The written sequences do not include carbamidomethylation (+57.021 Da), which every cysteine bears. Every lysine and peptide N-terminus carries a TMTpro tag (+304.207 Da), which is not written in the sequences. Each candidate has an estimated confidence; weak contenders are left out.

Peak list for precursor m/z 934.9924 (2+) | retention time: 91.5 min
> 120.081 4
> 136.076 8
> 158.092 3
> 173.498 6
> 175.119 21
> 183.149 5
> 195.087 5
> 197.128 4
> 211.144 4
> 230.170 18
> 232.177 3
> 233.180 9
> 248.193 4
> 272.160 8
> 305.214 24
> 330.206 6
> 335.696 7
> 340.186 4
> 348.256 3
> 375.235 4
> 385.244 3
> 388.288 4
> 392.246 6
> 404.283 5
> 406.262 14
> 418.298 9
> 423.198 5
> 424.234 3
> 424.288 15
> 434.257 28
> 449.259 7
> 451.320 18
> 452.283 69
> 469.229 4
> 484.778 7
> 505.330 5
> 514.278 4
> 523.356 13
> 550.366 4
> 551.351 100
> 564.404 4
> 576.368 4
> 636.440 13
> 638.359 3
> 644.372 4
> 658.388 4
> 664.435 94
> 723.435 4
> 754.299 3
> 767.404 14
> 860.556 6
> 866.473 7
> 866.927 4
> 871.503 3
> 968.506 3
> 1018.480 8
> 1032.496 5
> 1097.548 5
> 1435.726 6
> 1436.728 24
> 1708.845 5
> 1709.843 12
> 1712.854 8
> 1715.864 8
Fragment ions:
175.12 y1
1435.73 y12
434.26 b1
158.09 y1-NH3
406.26 a1
136.08 immonium Y
305.21 whole tag
Interpretation: EPLEECLAYLTAR
Probability correct: 55%
Other candidates: anything else (prob. 45%)
Measured neutral mass: 1867.970 Da

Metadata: Species sampled: Rattus norvegicus. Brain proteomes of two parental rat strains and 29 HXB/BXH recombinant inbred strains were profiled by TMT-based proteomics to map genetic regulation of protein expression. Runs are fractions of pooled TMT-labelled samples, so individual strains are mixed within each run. Conditions of this sample: material: whole brain. Cleaved with trypsin. Acquisition: HCD on Orbitrap Fusion.